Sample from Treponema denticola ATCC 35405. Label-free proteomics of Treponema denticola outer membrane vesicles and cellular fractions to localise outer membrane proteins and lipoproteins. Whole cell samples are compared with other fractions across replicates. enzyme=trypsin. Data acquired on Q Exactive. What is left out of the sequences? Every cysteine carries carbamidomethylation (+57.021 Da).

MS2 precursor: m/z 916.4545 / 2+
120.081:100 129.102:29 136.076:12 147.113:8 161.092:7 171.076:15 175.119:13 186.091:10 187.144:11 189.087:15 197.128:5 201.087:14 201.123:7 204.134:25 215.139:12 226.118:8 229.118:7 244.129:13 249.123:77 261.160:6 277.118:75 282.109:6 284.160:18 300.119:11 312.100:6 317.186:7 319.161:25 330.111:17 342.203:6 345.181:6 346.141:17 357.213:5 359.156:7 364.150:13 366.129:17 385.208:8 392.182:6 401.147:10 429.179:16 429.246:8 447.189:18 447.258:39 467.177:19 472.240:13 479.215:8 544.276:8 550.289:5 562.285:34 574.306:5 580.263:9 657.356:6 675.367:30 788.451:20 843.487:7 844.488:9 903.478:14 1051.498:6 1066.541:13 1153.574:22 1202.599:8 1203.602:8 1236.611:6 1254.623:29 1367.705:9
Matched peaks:
| m/z | ion |
|---|---|
| 147.113 | y1 +K |
| 204.134 | y2 +G |
| 319.161 | y3 +D |
| 447.258 | y4 +K |
| 562.285 | y5 +D |
| 675.367 | y6 +L |
| 788.451 | y7 +I |
| 903.478 | y8 +D |
| 1066.541 | y9 +Y |
| 1153.574 | y10 +S |
| 1254.623 | y11 +T |
| 1367.705 | y12 +L |
| 277.118 | b2 +FE |
| 364.150 | b3 +S |
| 129.102 | y1-H2O |
| 429.246 | y4-H2O |
| 544.276 | y5-H2O |
| 657.356 | y6-H2O |
| 1236.611 | y11-H2O |
| 346.141 | b3-H2O |
| 447.189 | b4-H2O |
| 249.123 | a2 |
| 161.092 | ST-CO internal |
| 171.076 | ST-H2O internal |
| 187.144 | TL-CO internal |
| 189.087 | ST internal |
| 197.128 | TL-H2O internal |
| 201.123 | DI-CO internal |
| 215.139 | TL internal |
| 229.118 | DI internal |
| 244.129 | DK internal |
| 342.203 | DIL internal |
| 357.213 | LDK internal |
| 359.156 | DKD internal |
| 366.129 | SYD internal |
| 392.182 | YDI internal |
| 467.177 | TSYD internal |
| 472.240 | LDKD internal |
| 479.215 | SYDI internal |
| 120.081 | Imm-F |
| 136.076 | Imm-Y |
Hits:
#1 FESTLTSYDILDKDGK: secure
Mods: none
Chemical formula: C81H126N18O30
Calculated mass: 1830.8887 Da
Error: +3.1 ppm
Intensity explained: 79%
Bonds covered: 14 of 15
Protein's organism: Treponema denticola